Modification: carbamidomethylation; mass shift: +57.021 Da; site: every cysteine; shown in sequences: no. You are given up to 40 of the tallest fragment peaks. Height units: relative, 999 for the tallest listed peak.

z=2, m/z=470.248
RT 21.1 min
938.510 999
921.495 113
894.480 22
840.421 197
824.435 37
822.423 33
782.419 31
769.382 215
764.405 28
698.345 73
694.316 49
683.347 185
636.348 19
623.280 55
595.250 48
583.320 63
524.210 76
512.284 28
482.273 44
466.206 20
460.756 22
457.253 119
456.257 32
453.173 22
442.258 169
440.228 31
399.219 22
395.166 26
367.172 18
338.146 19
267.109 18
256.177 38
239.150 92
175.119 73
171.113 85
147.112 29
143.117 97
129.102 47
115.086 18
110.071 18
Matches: {"VAADAHEVK": "firm"}
Protein match: Dynein regulatory complex protein 1 (g.11809, A0A1B6H2U9)
Protein positions: 96-104
Neutral mass: 938.481 Da
Annotated peaks:
110.071	H immonium
129.102	y1-H2O
143.117	a2
147.112	y1
171.113	b2
338.146	int. AHE
395.166	int. ADAH
453.173	int. DAHE
512.284	y4
583.320	y5
694.316	b7
698.345	y6
769.382	y7
840.421	y8
Looks chimeric with: VRPEPGQR (2+), giving y1 175.119, b2 256.177, y4 457.253, b4 482.273, b6 636.348, y6 683.347, b7 764.405

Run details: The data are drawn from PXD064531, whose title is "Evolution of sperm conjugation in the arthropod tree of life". Sample details: organism: Cuerna striata; material: spermatostyles (pooled from several males); extract: SDS-PAGE gel slice, in-gel tryptic digest; fraction: gel slice 2. The digesting enzyme was trypsin. MS/MS acquired on Orbitrap Fusion Lumos.